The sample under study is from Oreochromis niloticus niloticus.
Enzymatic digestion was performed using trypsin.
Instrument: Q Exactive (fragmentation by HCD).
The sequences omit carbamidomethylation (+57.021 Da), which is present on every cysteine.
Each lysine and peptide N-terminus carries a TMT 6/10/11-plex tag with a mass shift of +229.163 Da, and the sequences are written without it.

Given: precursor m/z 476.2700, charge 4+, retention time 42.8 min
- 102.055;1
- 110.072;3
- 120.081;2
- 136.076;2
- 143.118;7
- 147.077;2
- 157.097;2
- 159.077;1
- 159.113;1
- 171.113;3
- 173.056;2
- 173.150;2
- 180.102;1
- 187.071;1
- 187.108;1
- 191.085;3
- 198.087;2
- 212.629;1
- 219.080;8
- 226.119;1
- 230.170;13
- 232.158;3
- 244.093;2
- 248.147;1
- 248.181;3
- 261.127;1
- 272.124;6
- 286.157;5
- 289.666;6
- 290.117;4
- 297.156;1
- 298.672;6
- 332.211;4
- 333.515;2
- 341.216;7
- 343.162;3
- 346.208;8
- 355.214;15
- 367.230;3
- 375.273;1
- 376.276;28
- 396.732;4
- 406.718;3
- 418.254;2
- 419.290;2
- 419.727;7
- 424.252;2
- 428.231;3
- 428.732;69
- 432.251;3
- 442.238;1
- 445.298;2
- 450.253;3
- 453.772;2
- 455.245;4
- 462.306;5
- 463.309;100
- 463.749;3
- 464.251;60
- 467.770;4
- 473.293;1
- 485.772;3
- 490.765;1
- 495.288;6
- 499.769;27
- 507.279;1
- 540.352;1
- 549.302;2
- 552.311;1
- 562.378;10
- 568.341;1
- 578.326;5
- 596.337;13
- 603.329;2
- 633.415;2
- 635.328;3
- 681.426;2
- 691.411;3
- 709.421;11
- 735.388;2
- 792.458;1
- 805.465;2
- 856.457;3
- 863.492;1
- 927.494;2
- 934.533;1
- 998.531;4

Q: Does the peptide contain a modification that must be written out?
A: Yes. The peptide carries the following: oxidation on M6.

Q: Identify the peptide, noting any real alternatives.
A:
* HGATIM[Oxidation]AAVGDAVSK [99%]

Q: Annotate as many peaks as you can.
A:
110.072 immonium H
143.118 int(AV-CO)
157.097 int(VG)
159.077 int(DA-CO)
159.113 int(VS-CO)
171.113 int(AV)
173.056 int(GD)
187.071 int(DA)
187.108 int(VS)
191.085 int(M[Oxidation]A-CO)
212.629 b2++
219.080 int(M[Oxidation]A)
230.170 cleaved tag
232.158 y2++
244.093 int(GDA)
248.147 b3++
261.127 int(IM[Oxidation])
272.124 int(VGD)
289.666 b4-H2O++
290.117 int(M[Oxidation]AA)
298.672 b4++
343.162 int(AVGD)
346.208 b5-H2O++
355.214 b5++
367.230 b1
376.276 y1
419.727 b6-H2O++
424.252 b2
428.732 b6++
445.298 y2-H2O
455.245 b7-H2O++
463.309 y2
464.251 b7++
490.765 b8-H2O++
495.288 b3
499.769 b8++
549.302 b9++
562.378 y3
568.341 a4
578.326 b4-H2O
596.337 b4
633.415 y4
635.328 b11++
681.426 a5
691.411 b5-H2O
709.421 b5
792.458 b6-CH4SO
805.465 y6
856.457 b6
863.492 b7-CH4SO
927.494 b7
934.533 b8-CH4SO
998.531 b8

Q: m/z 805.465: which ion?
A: m/z 805.465 represents y6, namely the last 6 residues (GDAVSK), charge 1+.

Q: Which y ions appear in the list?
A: y1, y2, y3, y4 and y6.

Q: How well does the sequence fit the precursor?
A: Expected m/z 476.2684; deviation +3.3 ppm.